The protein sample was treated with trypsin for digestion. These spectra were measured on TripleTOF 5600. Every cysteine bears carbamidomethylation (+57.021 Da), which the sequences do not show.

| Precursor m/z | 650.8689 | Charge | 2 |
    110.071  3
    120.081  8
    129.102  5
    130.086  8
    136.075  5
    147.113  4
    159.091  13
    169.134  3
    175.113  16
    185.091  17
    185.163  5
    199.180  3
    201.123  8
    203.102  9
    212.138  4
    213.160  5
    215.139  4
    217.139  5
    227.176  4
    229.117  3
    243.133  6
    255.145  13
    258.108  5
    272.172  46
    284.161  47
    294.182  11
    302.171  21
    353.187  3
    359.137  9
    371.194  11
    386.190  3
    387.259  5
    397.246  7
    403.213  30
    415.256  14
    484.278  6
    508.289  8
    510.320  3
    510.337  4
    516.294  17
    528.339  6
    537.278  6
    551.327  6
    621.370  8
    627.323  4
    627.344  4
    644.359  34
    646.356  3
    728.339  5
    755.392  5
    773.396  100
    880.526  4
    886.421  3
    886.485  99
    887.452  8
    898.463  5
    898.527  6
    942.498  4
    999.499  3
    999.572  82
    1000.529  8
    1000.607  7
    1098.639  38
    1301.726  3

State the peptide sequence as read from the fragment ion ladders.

The precursor has m/z 650.8689 and charge 2+, which gives a neutral mass of 1299.723 Da.

y-ion series, C-terminus onward, starting at 19.018 (water plus a proton):
y2 272.172: +253.154 = a gap consistent with P + R
y3 403.213: +131.041 = M
y4 516.294: +113.081 = L/I
y5 644.359: +128.065 = Q
y6 773.396: +129.037 = E
y7 886.485: +113.089 = L/I
y8 999.572: +113.087 = L/I
y9 1098.639: +99.067 = V
Between the last y ion and the whole peptide (MH+): 202.09 = a gap consistent with A + M, or T + T

b ions: N-terminus first, starting mass one proton (1.007):
b2 203.102: +202.095 = a gap consistent with A + M, or T + T
b3 302.171: +99.069 = V
b4 415.256: +113.085 = L/I
b5 528.339: +113.083 = L/I
b? 898.527: +370.188 = a gap, left open
From the last b ion to the whole peptide (MH+, less water): 384.19 = a gap, left open

What the steps support is [202.095 Da]VLLEQLM[253.154 Da]; they leave the rest open. L stands for leucine or isoleucine, which have the same mass.

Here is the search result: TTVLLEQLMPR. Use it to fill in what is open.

202.095 = TT (calculated 202.095)
253.154 = PR (calculated 253.154)
Peptide mass: 1299.722 Da (calculated).

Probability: 0.99
Annotated peaks: 272.172 -> y2; 403.213 -> y3; 516.294 -> y4; 644.359 -> y5; 773.396 -> y6; 886.485 -> y7; 999.572 -> y8; 1098.639 -> y9; 203.102 -> b2; 302.171 -> b3; 415.256 -> b4; 528.339 -> b5; 898.527 -> b8; 255.145 -> y2-NH3; 386.190 -> y3-NH3; 627.323 -> y5-NH3; 755.392 -> y6-H2O; 185.091 -> b2-H2O; 284.161 -> b3-H2O; 397.246 -> b4-H2O; 510.337 -> b5-H2O; 880.526 -> b8-H2O; 387.259 -> a4; 199.180 -> int LL-CO; 201.123 -> int TV; 213.160 -> int VL; 215.139 -> int LE-CO; 227.176 -> int LL; 243.133 -> int LE; 258.108 -> int EQ; 371.194 -> int LEQ; 484.278 -> int LLEQ